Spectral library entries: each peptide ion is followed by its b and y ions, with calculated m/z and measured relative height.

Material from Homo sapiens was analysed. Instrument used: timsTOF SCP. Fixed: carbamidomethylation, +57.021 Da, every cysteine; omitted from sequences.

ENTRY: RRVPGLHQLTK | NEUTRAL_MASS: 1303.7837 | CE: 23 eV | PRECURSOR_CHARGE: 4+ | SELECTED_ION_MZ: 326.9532
248.160,100% <y2>
283.680,98% <b5++>
408.751,70% <b7++>
472.780,91% <b8++>
509.331,50% <b4>
566.352,51% <b5>
679.436,96% <b6>

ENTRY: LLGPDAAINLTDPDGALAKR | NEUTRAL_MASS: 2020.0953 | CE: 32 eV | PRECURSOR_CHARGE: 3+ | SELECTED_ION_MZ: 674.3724
227.175,35% <b2>
284.197,31% <b3>
374.251,43% <y3>
414.240,70% <y8++>
471.754,47% <y9++>
487.335,28% <y4>
496.277,25% <b5>
522.278,73% <y10++>
558.372,48% <y5>
567.314,6% <b6>
578.820,42% <y11++>
615.394,41% <y6>
635.841,40% <y12++>
638.351,34% <b7>
692.383,57% <y13++>
727.902,19% <y14++>
730.421,57% <y7>
751.435,44% <b8>
763.420,44% <y15++>
820.934,39% <y16++>
827.473,36% <y8>
865.478,24% <b9>
869.460,51% <y17++>
897.971,100% <y18++>
942.500,27% <y9>
954.513,60% <y19++>
1043.548,23% <y10>
1194.636,19% <b12>

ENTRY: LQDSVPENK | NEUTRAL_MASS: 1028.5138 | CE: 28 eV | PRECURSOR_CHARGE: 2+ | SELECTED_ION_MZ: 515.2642
357.177,95% <b3>
487.251,95% <y4>
586.320,94% <y5>
673.352,70% <y6>
788.378,100% <y7>
916.437,70% <y8>

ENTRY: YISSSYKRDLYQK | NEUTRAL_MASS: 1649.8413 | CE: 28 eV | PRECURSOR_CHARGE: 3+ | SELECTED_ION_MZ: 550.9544
277.155,36% <b2>
438.235,34% <y3>
551.319,22% <y4>
557.306,47% <y8++>
600.822,42% <y9++>
644.338,27% <y10++>
687.854,100% <y11++>
688.846,30% <b11++>
744.396,49% <y12++>

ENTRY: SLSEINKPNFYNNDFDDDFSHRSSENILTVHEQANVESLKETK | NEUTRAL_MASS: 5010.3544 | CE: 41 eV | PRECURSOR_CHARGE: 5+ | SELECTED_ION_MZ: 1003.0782
377.203,90% <y3>
417.198,70% <b4>
530.282,55% <b5>
644.325,100% <b6>
705.414,89% <y6>

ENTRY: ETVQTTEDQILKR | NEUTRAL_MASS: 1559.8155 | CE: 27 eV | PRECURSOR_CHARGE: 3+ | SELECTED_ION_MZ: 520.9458
303.214,77% <y2>
416.298,39% <y3>
451.259,100% <y7++>
501.783,22% <y8++>
529.382,73% <y4>
552.306,65% <y9++>
559.272,31% <b5>
616.336,86% <y10++>
657.441,49% <y5>
665.870,71% <y11++>
772.468,32% <y6>
901.510,6% <y7>
1002.558,30% <y8>
1103.605,52% <y9>

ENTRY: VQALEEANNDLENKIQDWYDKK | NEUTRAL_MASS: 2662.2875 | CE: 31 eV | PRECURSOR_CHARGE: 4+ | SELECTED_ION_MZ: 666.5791
228.134,48% <b2>
275.208,53% <y2>
299.171,44% <b3>
390.235,35% <y3>
412.255,52% <b4>
427.706,26% <y6++>
491.735,54% <y7++>
541.298,43% <b5>
548.277,71% <y8++>
553.298,56% <y4>
612.325,41% <y9++>
669.346,43% <y10++>
670.341,60% <b6>
733.867,54% <y11++>
739.377,26% <y5>
741.378,73% <b7>
790.409,82% <y12++>
841.423,33% <b15++>
847.923,34% <y13++>
854.404,77% <y6>
855.421,84% <b8>
904.944,52% <y14++>
905.453,100% <b16++>
961.966,73% <y15++>
962.966,51% <b17++>
982.463,40% <y7>
997.484,23% <y16++>
1062.006,16% <y17++>
1084.491,49% <b10>
1095.547,21% <y8>
1126.527,57% <y18++>
1218.588,52% <y20++>

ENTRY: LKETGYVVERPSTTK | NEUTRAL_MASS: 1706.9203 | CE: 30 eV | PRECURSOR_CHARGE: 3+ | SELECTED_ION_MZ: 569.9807
242.186,31% <b2>
345.201,10% <y6++>
349.208,26% <y3>
371.229,37% <b3>
459.256,51% <y8++>
508.790,57% <y9++>
529.298,10% <b5>
533.293,38% <y5>
590.322,35% <y10++>
618.833,53% <y11++>
669.357,61% <y12++>
689.394,29% <y6>
692.361,23% <b6>
730.891,32% <b13++>
733.878,100% <y13++>
781.415,55% <b14++>
791.430,32% <b7>
797.925,39% <y14++>
818.437,45% <y7>
917.505,24% <y8>
1016.573,46% <y9>

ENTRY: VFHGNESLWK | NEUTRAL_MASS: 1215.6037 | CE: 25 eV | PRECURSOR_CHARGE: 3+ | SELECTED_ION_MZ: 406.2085
333.192,61% <y2>
384.203,50% <b3>
441.224,91% <b4>
446.276,75% <y3>
485.741,47% <y8++>
533.308,46% <y4>
555.267,44% <b5>
559.275,76% <y9++>
662.351,58% <y5>
684.310,66% <b6>
771.342,100% <b7>
776.394,41% <y6>
833.415,68% <y7>

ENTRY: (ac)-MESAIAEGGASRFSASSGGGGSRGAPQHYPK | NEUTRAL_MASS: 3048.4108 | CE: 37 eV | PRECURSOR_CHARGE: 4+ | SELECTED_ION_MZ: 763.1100
244.166,67% <y2>
303.101,43% <b2>
390.133,73% <b3>
461.170,96% <b4>
574.254,91% <b5>
599.310,49% <y11++>
645.291,43% <b6>
728.358,100% <y15++>
769.399,11% <y6>
774.334,17% <b7>
807.393,57% <y17++>
850.909,67% <y18++>
898.399,43% <b19++>
1613.778,6% <y17>

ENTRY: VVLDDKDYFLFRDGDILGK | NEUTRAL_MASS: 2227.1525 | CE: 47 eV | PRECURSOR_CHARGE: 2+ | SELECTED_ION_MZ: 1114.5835
430.302,86% <y4>
542.282,96% <b5>
602.351,100% <y6>
670.377,41% <b6>
785.404,99% <b7>